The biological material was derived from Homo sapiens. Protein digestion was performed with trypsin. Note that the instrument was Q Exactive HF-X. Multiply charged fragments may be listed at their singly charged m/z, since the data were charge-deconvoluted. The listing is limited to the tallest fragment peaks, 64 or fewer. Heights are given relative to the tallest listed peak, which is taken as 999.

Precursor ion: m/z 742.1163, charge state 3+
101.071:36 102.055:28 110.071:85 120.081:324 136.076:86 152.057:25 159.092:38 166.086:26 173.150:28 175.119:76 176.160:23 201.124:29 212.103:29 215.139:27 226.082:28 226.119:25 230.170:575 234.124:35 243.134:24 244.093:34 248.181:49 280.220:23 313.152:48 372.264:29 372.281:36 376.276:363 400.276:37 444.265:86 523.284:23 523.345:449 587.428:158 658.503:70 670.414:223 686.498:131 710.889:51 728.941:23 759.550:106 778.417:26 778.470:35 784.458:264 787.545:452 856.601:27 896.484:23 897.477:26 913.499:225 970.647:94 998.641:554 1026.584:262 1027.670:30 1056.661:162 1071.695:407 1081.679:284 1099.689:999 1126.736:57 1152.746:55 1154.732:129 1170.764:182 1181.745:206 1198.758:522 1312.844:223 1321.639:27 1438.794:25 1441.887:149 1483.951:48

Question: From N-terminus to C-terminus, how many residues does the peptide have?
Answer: Residues: 13.

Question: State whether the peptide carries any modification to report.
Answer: Yes (a TMT 6/10/11-plex tag on the N-terminus, a TMT 6/10/11-plex tag on K1 and a TMT 6/10/11-plex tag on K13).

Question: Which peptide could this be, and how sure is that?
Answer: (+229.16)-K(+229.16)VTPNTVLENFFK(+229.16) (confidence 99%)

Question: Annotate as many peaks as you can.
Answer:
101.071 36 unknown
102.055 28 E immonium
110.071 85 unknown
120.081 324 F immonium
136.076 86 unknown
152.057 25 unknown
159.092 38 unknown
166.086 26 unknown
173.150 28 unknown
175.119 76 unknown
176.160 23 unknown
201.124 29 int. VT
212.103 29 int. PN
215.139 27 int. LE-CO
226.082 28 int. EN-H2O
226.119 25 unknown
230.170 575 whole tag
234.124 35 unknown
243.134 24 int. LE
244.093 34 int. EN
248.181 49 unknown
280.220 23 unknown
313.152 48 int. TPN
372.264 29 unknown
372.281 36 unknown
376.276 363 y1
400.276 37 unknown
444.265 86 unknown
523.284 23 unknown
523.345 449 y2
587.428 158 b1
658.503 70 a2
670.414 223 y3
686.498 131 b2
710.889 51 y10-NH3++
728.941 23 unknown
759.550 106 a3
778.417 26 unknown
778.470 35 unknown
784.458 264 y4
787.545 452 b3
856.601 27 unknown
896.484 23 unknown
897.477 26 unknown
913.499 225 y5
970.647 94 a5
998.641 554 b5
1026.584 262 y6
1027.670 30 unknown
1056.661 162 unknown
1071.695 407 a6
1081.679 284 b6-H2O
1099.689 999 b6
1126.736 57 unknown
1152.746 55 unknown
1154.732 129 unknown
1170.764 182 a7
1181.745 206 unknown
1198.758 522 b7
1312.844 223 unknown
1321.639 27 unknown
1438.794 25 unknown
1441.887 149 unknown
1483.951 48 unknown

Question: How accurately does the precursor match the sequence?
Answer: The calculated m/z is 742.1151, so the error is +1.6 ppm.

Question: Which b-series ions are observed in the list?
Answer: b1, b2, b3, b5, b6 and b7.